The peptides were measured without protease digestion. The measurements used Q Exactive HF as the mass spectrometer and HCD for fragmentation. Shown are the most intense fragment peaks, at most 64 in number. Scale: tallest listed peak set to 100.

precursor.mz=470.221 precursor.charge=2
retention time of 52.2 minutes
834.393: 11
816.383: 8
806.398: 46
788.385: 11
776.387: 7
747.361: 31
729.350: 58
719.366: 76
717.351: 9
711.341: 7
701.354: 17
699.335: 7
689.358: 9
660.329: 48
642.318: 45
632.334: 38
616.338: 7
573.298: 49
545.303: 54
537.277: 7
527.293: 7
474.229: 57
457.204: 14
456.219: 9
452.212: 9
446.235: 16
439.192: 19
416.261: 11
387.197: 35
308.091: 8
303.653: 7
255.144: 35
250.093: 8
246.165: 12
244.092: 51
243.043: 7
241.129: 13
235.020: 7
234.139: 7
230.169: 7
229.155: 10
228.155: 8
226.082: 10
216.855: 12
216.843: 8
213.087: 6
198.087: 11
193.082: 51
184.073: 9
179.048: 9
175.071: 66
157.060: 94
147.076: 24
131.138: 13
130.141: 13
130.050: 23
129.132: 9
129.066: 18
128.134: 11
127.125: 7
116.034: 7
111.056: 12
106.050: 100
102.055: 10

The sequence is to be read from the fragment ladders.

At charge 2+, a precursor m/z of 470.221 gives a neutral mass of 938.427 Da.

b series | from N-terminus | start H+ (1.007):
b1 130.050: +129.043 = perhaps E
b3 387.197: +257.147 = a gap that could be E + K, or R + T
b4 474.229: +87.032 = S
b5 573.298: +99.069 = V
b6 660.329: +87.031 = S
b7 747.361: +87.032 = S
b8 834.393: +87.032 = S
Remainder from the last b ion to MH+ minus water: 87.03 = S

What the steps support is <gap 129.043><gap 257.147>SVSSSS; they leave the rest open.

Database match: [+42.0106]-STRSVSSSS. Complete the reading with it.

The gap of 129.043 is [+42.0106]-S, calculated 129.043.
The gap of 257.147 is TR, calculated 257.149.
Its calculated mass is 938.431 Da, and the precursor gives 938.427.

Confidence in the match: 0.99
Peak assignments: y1 (106.05), a7 (719.37), y2-18 (175.07), b7-18 (729.35), b4 (474.23), a5 (545.30), y2 (193.08), b5 (573.30), b6 (660.33), a8 (806.40), b6-18 (642.32), a6 (632.33), b3 (387.20), b7 (747.36), b1 (130.05), a4 (446.24), b4-17 (457.20), b8 (834.39), a1 (102.06), b4-18 (456.22), b8-18 (816.38), b2-18 (213.09)